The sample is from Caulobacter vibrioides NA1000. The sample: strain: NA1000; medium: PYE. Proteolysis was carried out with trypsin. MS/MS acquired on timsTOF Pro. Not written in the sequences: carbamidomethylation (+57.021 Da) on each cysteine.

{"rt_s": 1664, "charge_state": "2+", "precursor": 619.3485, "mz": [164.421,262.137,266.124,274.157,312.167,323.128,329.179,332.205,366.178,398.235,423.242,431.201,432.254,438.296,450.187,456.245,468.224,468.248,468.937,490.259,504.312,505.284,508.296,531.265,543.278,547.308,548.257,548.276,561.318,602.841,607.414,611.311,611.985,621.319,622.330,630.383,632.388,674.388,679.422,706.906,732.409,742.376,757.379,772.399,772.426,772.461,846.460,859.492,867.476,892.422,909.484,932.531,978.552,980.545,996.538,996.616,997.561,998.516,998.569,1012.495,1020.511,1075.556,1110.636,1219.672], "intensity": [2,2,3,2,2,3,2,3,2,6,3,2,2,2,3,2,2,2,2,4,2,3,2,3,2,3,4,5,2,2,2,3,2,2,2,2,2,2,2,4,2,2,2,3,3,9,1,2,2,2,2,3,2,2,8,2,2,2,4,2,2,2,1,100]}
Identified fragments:
mz,ion
772.461,y7
996.538,y9
548.276,b5-NH3
490.259,y9-NH3++
423.242,b8-H2O++
547.308,b5-H2O
262.137,y2
274.157,b5-H2O++
329.179,b3
543.278,y5-NH3
732.409,b7-NH3
978.552,y9-H2O
846.460,b8-NH3
Ranked matches: {"QLSHVLANLDK": "probable"}
Formula: C54H92N16O17; Bonds covered: 4 of 10; Protein: Circularly permuted ATP-grasp type 2 protein (CCNA_01674, A0A0H3C758); Precursor neutral mass: 1236.682 Da; Stretches of unproven order: Q1-L2, V5-L9, D10-K11